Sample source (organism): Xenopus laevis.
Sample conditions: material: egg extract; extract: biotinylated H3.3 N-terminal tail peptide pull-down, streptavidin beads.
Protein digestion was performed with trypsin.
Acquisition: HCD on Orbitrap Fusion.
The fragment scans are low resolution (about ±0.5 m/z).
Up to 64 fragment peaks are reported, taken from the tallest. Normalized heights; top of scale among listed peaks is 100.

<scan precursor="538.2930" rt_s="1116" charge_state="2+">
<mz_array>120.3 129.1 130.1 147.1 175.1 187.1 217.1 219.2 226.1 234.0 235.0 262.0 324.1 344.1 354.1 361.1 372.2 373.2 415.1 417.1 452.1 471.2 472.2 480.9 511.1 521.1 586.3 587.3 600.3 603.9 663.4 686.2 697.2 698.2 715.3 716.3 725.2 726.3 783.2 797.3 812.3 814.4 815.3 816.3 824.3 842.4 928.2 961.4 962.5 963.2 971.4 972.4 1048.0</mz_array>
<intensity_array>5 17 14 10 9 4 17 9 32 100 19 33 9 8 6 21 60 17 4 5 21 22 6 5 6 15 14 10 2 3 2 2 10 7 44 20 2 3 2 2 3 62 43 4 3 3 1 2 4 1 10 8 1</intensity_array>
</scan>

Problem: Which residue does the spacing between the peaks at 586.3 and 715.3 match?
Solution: With a residue mass of 129.0, glutamate (E) matches the gap of 129.0.

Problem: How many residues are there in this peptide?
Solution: Peptide length = 9 residues.

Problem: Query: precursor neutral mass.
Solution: 1074.571 Da, from (m/z − 1.00728) × 2.

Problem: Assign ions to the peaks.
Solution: 129.1: y1-H2O; 147.1: y1; 234.0: a2; 262.0: b2; 344.1: b3-NH3; 354.1: y3-H2O; 361.1: b3; 372.2: y3; 373.2: y3 isotope; 471.2: y4; 586.3: y5; 686.2: b6-H2O; 715.3: y6; 716.3: y6 isotope; 783.2: b7-H2O; 814.4: y7; 961.4: y8

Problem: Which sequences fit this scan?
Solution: NFVEDVPKK
Match probability: 99%

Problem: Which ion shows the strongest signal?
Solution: The identity of the m/z 234.0 peak is a2: the first 2 residues (NF), charge 1+, minus CO.

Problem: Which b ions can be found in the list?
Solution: b2 and b3.